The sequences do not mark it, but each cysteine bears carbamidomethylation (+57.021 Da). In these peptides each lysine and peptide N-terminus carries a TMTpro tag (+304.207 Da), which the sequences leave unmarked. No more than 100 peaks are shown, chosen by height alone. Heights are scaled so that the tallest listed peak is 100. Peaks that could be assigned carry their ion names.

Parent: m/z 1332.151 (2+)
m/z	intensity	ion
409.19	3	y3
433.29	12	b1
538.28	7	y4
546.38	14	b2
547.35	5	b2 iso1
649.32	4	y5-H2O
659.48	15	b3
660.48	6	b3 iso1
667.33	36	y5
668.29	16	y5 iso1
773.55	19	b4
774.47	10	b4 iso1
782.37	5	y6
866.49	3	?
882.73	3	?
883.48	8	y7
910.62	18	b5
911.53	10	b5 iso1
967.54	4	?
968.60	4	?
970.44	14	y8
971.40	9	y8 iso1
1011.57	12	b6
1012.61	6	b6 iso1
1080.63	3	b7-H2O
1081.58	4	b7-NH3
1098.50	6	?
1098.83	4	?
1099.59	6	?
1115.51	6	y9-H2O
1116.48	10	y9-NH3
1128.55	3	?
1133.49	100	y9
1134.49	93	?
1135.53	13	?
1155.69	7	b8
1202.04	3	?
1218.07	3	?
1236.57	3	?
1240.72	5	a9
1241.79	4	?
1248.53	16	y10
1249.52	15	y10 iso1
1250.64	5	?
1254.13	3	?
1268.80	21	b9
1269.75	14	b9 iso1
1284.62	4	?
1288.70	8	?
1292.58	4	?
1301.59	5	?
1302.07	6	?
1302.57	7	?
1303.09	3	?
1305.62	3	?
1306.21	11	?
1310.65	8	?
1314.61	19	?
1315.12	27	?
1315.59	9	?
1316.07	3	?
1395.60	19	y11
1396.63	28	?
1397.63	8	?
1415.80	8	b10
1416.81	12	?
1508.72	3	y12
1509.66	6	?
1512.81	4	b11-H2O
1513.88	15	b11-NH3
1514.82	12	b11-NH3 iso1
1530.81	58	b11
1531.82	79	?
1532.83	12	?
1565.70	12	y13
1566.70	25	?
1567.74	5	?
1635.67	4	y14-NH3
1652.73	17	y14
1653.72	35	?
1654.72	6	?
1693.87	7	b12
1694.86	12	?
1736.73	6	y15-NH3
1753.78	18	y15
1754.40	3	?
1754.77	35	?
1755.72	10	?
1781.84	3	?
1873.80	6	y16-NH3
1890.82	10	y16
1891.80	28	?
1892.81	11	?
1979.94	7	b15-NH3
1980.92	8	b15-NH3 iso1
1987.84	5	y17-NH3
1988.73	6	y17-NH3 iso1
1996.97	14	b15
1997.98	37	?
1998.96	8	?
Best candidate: QILNHTSGIFDYSTDEEFSR
Estimated confidence: firm
Also possible: none in contention
Mods: only the fixed ones
Chemical formula: C111[13C]7H176N28[15N]2O40
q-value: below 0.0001
Protein: D-alanyl-D-alanine carboxypeptidase (KY5_2768c, A0A291Q8D9)
Location: 145-164
Observed mass: 2662.287 Da
Stretches of unproven order: F18-R20

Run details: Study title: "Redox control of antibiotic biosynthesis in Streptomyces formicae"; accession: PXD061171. Species of origin: Streptomyces formicae. Sample conditions: material: whole-cell biomass; medium: SFM agar; time: 5 days growth. The protease used was trypsin. How were the spectra acquired? On Orbitrap Eclipse, using CID. Fragment m/z values are accurate only to about 0.5.